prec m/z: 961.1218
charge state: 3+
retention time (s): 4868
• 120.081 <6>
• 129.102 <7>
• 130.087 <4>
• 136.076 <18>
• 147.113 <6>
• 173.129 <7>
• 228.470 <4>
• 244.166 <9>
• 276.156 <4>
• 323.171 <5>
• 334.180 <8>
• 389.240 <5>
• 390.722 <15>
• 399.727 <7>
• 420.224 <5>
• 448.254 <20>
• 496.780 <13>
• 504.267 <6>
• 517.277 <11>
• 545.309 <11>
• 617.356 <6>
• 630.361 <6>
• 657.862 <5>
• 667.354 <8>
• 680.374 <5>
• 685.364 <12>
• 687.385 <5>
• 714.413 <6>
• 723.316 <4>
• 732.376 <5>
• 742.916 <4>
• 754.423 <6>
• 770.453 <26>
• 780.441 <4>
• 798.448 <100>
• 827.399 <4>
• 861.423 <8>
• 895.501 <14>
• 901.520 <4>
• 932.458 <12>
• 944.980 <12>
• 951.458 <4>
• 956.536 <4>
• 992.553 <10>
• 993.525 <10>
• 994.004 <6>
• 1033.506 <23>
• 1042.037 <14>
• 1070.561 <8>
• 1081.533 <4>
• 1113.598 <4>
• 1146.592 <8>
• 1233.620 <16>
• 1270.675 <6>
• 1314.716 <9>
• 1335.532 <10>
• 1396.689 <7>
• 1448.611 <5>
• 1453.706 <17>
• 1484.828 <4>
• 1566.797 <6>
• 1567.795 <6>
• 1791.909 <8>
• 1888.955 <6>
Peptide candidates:
  TTFAWHTEDMDLYSINYLHLGEPK | 0.90
Theoretical neutral mass: 2880.3429 Da
Intensity explained: 14%
Marked peaks:
ion	m/z
y1	147.113
y2	244.166
y6	680.374
y9	1070.561
y11	1270.675
b11	1335.532
b12	1448.611
y1-H2O	129.102
y1-NH3	130.087
Imm-F	120.081
Imm-Y	136.076

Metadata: The biological material was derived from Homo sapiens. Experimental condition: strain: HEK-293T; material: nuclear extract; extract: mNeonGreen-Trap immunoprecipitation. Digestion: trypsin. Acquired on Orbitrap Exploris 480 with HCD.